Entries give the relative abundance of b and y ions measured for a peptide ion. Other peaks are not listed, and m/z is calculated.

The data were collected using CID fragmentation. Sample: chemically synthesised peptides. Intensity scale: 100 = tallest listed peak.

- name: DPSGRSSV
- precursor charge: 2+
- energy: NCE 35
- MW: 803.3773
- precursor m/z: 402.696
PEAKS
• 592.305; 100.0 y6+
• 345.182; 86.9 y7++
• 505.273; 63.2 y5+
• 213.087; 56.9 b2+
• 296.656; 52.0 y6++
• 300.119; 46.0 b3+
• 344.156; 25.6 b7++
• 687.306; 19.7 b7+
• 357.140; 13.3 b4+
• 600.274; 6.6 b6+
• 513.242; 6.5 b5+
• 448.251; 6.1 y4+
• 205.118; 5.9 y2+
• 292.150; 4.6 y3+
• 118.086; 4.6 y1+
• 257.124; 4.4 b5++
• 689.358; 4.1 y7+
• 253.140; 1.3 y5++

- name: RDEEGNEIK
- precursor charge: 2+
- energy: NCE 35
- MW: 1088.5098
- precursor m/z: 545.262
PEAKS
• 830.328; 100.0 b7+
• 943.412; 43.0 b8+
• 260.197; 25.1 y2+
• 530.221; 19.4 b4+
• 701.285; 13.0 b6+
• 415.667; 9.7 b7++
• 467.212; 7.4 y8++
• 560.304; 7.0 y5+
• 401.178; 6.9 b3+
• 272.135; 6.2 b2+
• 689.346; 6.0 y6+
• 818.389; 4.1 y7+
• 503.282; 4.1 y4+
• 933.416; 3.5 y8+
• 587.242; 2.9 b5+
• 389.239; 2.4 y3+
• 409.698; 1.9 y7++
• 265.614; 1.7 b4++
• 345.177; 1.3 y6++
• 351.146; 1.0 b6++
• 252.145; 0.5 y4++
• 294.125; 0.3 b5++

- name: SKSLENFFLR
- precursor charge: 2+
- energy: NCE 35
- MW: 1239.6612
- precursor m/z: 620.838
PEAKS
• 1025.542; 100.0 y8+
• 938.509; 26.2 y7+
• 696.383; 25.5 y5+
• 825.425; 25.1 y6+
• 216.134; 14.7 b2+
• 545.293; 8.0 b5+
• 577.322; 7.8 y9++
• 582.340; 7.7 y4+
• 435.271; 7.6 y3+
• 1066.557; 6.2 b9+
• 416.250; 4.2 b4+
• 303.166; 3.9 b3+
• 288.203; 3.1 y2+
• 806.404; 2.7 b7+
• 953.473; 2.1 b8+
• 659.336; 1.6 b6+
• 513.274; 0.5 y8++
• 330.172; 0.5 b6++
• 533.782; 0.3 b9++
• 175.119; 0.3 y1+
• 413.216; 0.2 y6++
• 469.758; 0.2 y7++
• 477.240; 0.1 b8++
• 1153.636; 0.1 y9+

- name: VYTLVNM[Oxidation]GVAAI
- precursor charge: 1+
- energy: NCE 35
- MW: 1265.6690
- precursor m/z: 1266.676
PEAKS
• 1135.582; 100.0 b11+
• 1064.544; 53.8 b10+
• 993.507; 51.3 b9+
• 691.344; 26.0 y7+
• 894.439; 14.9 b8+
• 837.417; 11.2 b7+
• 1004.544; 10.3 y10+
• 790.413; 5.9 y8+
• 577.301; 5.0 y6+
• 903.497; 4.1 y9+
• 690.382; 2.7 b6+
• 576.339; 1.9 b5+
• 477.271; 1.0 b4+
• 1167.608; 0.9 y11+
• 364.187; 0.2 b3+
• 430.266; 0.1 y5+
• 373.245; 0.1 y4+

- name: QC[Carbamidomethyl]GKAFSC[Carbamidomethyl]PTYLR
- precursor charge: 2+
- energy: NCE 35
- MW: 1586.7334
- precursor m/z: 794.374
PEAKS
• 730.345; 100.0 y12++
• 1114.535; 74.3 y9+
• 896.429; 62.9 y7+
• 1043.498; 61.0 y8+
• 649.367; 52.0 y5+
• 650.329; 34.1 y11++
• 650.776; 34.1 b11++
• 1299.651; 22.4 y11+
• 809.397; 21.6 y6+
• 1300.545; 15.6 b11+
• 288.203; 14.2 y2+
• 474.213; 14.0 b4+
• 621.819; 12.4 y10++
• 692.318; 11.5 b6+
• 346.118; 8.2 b3+
• 289.096; 7.9 b2+
• 779.350; 6.6 b7+
• 1413.629; 6.5 b12+
• 545.250; 6.1 b5+
• 707.318; 5.9 b12++
• 451.266; 5.8 y3+
• 552.314; 5.6 y4+
• 939.381; 5.2 b8+
• 522.253; 4.2 y8++
• 405.202; 4.0 y6++
• 1137.482; 3.5 b10+
• 557.771; 3.4 y9++
• 569.244; 2.6 b10++
• 1242.630; 2.6 y10+
• 390.179; 2.6 b7++
• 1036.434; 1.9 b9+
• 1459.682; 0.6 y12+

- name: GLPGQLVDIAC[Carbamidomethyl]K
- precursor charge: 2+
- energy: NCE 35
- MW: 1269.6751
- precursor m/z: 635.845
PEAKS
• 550.792; 100.0 y10++
• 705.360; 3.6 y6+
• 606.292; 3.0 y5+
• 566.330; 2.7 b6+
• 1100.577; 2.6 y10+
• 818.444; 2.5 y7+
• 893.509; 2.5 b9+
• 378.181; 2.5 y3+
• 665.398; 2.0 b7+
• 491.265; 1.7 y4+
• 964.546; 1.5 b10+
• 607.334; 1.3 y11++
• 1124.577; 1.2 b11+
• 453.246; 1.1 b5+
• 307.143; 1.0 y2+
• 1003.524; 0.8 y9+
• 946.503; 0.8 y8+
• 780.425; 0.7 b8+
• 325.187; 0.2 b4+
• 268.166; 0.1 b3+
• 473.755; 0.1 y8++

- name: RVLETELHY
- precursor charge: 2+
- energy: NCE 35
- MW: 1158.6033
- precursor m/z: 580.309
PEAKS
• 841.478; 100.0 b7+
• 489.772; 73.0 b8++
• 728.394; 41.7 b6+
• 319.140; 21.0 y2+
• 432.224; 14.5 y3+
• 662.314; 5.3 y5+
• 599.351; 3.1 b5+
• 978.537; 1.9 b8+
• 369.261; 1.5 b3+
• 561.267; 1.1 y4+
• 1003.509; 1.1 y8+
• 421.243; 0.9 b7++
• 791.357; 0.7 y6+
• 256.177; 0.7 b2+
• 182.081; 0.6 y1+
• 904.441; 0.6 y7+
• 364.701; 0.3 b6++
• 281.137; 0.2 y4++
• 300.179; 0.1 b5++
• 502.258; 0.1 y8++

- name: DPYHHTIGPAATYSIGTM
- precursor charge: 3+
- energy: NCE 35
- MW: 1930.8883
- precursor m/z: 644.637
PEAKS
• 891.926; 100.0 b17++
• 812.891; 74.9 b15++
• 841.402; 44.3 b16++
• 756.349; 36.2 b14++
• 580.778; 21.3 b11++
• 545.259; 16.5 b10++
• 432.704; 15.8 b7++
• 712.833; 14.3 b13++
• 631.302; 14.2 b12++
• 864.400; 11.7 b7+
• 461.214; 9.1 b8++
• 513.209; 8.9 b4+
• 921.421; 8.5 b8+
• 843.392; 5.2 y8+
• 308.127; 5.1 y3+
• 421.212; 4.6 y4+
• 509.741; 4.3 b9++
• 508.244; 4.3 y5+
• 376.150; 3.9 b3+
• 376.162; 3.9 b6++
• 778.880; 3.9 y15++
• 772.355; 3.7 y7+
• 251.106; 3.6 y2+
• 751.316; 3.5 b6+
• 671.307; 2.4 y6+
• 860.412; 2.1 y16++
• 650.268; 1.6 b5+
• 914.429; 1.0 y9+
• 325.638; 1.0 b5++
• 1011.482; 0.9 y10+
• 710.350; 0.8 y14++
• 908.938; 0.7 y17++
• 257.108; 0.6 b4++
• 213.087; 0.6 b2+
• 1160.548; 0.6 b11+
• 1089.511; 0.5 b10+
• 1018.474; 0.3 b9+
• 1068.503; 0.3 y11+
• 1181.587; 0.1 y12+
• 1556.753; 0.1 y15+

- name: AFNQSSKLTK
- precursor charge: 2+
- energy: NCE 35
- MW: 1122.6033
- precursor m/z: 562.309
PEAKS
• 453.256; 100.0 y8++
• 663.404; 69.4 y6+
• 905.505; 62.4 y8+
• 526.790; 33.6 y9++
• 977.505; 31.0 b9+
• 791.462; 29.3 y7+
• 876.457; 25.3 b8+
• 576.372; 19.7 y5+
• 248.160; 16.9 y2+
• 361.245; 16.6 y3+
• 219.113; 14.6 b2+
• 489.256; 11.5 b9++
• 489.340; 11.5 y4+
• 461.214; 9.9 b4+
• 763.373; 8.5 b7+
• 548.246; 8.3 b5+
• 333.156; 8.3 b3+
• 635.278; 2.6 b6+
• 396.235; 2.4 y7++
• 382.190; 0.9 b7++
• 438.732; 0.7 b8++
• 332.205; 0.5 y6++
• 1052.573; 0.2 y9+